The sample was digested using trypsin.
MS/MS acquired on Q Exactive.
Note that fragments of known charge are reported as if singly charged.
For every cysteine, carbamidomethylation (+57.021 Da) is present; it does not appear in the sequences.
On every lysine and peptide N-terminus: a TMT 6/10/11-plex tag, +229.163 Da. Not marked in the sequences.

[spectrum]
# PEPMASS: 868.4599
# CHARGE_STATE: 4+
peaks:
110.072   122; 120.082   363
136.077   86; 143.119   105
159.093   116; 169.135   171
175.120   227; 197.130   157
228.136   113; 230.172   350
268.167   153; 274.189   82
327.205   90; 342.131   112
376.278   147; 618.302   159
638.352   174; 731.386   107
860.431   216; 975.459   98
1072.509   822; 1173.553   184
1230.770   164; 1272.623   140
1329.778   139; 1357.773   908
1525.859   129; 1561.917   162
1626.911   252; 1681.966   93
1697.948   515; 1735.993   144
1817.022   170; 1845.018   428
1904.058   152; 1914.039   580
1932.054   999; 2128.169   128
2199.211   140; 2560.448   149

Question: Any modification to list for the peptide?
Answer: No modification to report.

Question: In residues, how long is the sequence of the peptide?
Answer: 28 residues in total.

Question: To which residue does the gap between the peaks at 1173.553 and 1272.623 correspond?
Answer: Gap 99.070: valine (V), residue mass 99.068.

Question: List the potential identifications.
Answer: GFGFFQSKPATAFSPVAVTPDELGEAWR
Match confidence: very strong

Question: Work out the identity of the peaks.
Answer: immonium F at 120.082, immonium W at 159.093, int PV-CO at 169.135, y1 at 175.120, int PV at 197.130, intact tag at 230.172, int PVA at 268.167, int PDE at 342.131, y5 at 618.302, b4 at 638.352, y6 at 731.386, y7 at 860.431, y8 at 975.459, y9 at 1072.509, y10 at 1173.553, y11 at 1272.623, a8 at 1329.778, b8 at 1357.773, b10 at 1525.859, b11 at 1626.911, b12 at 1697.948, a13 at 1817.022, b13 at 1845.018, a14 at 1904.058, b14-H2O at 1914.039, b14 at 1932.054, b16 at 2128.169, b17 at 2199.211